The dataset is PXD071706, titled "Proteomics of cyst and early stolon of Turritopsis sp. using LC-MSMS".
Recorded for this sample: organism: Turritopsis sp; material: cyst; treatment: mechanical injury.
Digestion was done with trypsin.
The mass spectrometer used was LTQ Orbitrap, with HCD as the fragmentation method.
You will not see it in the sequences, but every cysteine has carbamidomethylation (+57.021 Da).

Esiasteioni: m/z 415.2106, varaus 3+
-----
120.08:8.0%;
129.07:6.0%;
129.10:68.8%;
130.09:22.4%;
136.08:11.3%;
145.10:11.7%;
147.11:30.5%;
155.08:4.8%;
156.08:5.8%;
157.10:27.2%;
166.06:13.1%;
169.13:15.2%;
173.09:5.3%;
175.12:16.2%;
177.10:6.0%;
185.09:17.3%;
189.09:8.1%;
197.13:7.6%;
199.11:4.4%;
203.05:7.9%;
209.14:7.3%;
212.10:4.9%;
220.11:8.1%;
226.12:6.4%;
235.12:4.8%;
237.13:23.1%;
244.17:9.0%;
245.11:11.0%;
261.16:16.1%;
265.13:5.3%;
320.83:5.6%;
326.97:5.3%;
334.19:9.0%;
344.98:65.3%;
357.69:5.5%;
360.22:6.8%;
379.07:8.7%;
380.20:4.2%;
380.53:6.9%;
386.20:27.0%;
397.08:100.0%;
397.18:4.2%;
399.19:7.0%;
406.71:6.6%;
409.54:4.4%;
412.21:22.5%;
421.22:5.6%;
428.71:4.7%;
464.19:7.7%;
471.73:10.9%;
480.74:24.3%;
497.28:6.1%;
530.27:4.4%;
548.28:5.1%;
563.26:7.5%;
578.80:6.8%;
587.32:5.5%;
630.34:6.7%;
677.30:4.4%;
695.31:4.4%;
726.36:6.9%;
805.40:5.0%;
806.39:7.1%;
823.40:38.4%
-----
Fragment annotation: 129.10 -> y1-H2O; 130.09 -> y1-NH3; 147.11 -> y1; 157.10 -> a2; 185.09 -> b2; 261.16 -> y2; 320.83 -> y8^3+; 334.19 -> int. PVH; 360.22 -> y3; 386.20 -> y10^3+; 412.21 -> y7^2+; 421.22 -> b4; 464.19 -> int. HPND; 471.73 -> y8-H2O^2+; 480.74 -> y8^2+; 497.28 -> y4; 530.27 -> y9^2+; 563.26 -> int. PNDHV; 578.80 -> y10^2+; 677.30 -> int. PNDHVN; 726.36 -> y6; 805.40 -> y7-H2O; 823.40 -> y7
Top hit: SPVHPNDHVNK
Assignment confidence: 99%
PTMs: none; Elemental formula: C53H82N18O17; Theoretical neutral mass: 1242.6105 Da; Mass error: -0.5 ppm; Matched intensity: 45%; Bonds covered: 9 of 10; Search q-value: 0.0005; Observed mass: 1242.610 Da; Order taken from the database: N6-D7